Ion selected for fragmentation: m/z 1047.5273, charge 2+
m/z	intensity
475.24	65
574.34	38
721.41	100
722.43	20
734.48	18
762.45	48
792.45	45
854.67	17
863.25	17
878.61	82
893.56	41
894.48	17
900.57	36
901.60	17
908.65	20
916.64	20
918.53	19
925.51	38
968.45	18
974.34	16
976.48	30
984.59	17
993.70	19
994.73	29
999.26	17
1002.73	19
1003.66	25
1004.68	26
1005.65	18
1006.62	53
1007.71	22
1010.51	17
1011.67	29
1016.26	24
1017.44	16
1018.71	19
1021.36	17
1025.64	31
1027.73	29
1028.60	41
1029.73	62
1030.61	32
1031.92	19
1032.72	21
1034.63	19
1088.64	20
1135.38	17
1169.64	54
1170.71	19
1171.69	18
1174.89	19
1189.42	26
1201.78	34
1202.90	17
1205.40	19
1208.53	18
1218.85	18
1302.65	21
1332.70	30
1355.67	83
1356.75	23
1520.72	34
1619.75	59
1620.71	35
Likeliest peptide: (-17.03)-QNIPVNLYYLTAFVGADGR
Confidence: almost certain
Modified residues: cyclisation to pyroglutamate on the N-terminus
Elemental formula: C97H144N24O28
Calculated mass: 2093.0582 Da
Error: -8.7 ppm
Explained intensity: 48%
Cleavages seen: 9 of 18
Precursor neutral mass: 2093.040 Da
Peaks accounted for: 475.24 y5, 574.34 y6, 721.41 y7, 722.43 y7 M+1, 734.48 a7, 762.45 b7, 792.45 y8, 878.61 y16^2, 893.56 y9, 894.48 y9 M+1, 925.51 b8, 1006.62 y10, 1007.71 y10 M+1, 1088.64 b9, 1169.64 y11, 1170.71 y11 M+1, 1201.78 b10, 1202.90 b10 M+1, 1302.65 b11, 1332.70 y12, 1520.72 b13, 1619.75 b14, 1620.71 b14 M+1

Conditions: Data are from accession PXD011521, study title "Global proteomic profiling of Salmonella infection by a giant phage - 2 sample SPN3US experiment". Peptides were produced with trypsin as the protease. Mass spectrometer: LTQ Orbitrap Velos. The fragment scans are low resolution (about ±0.5 m/z).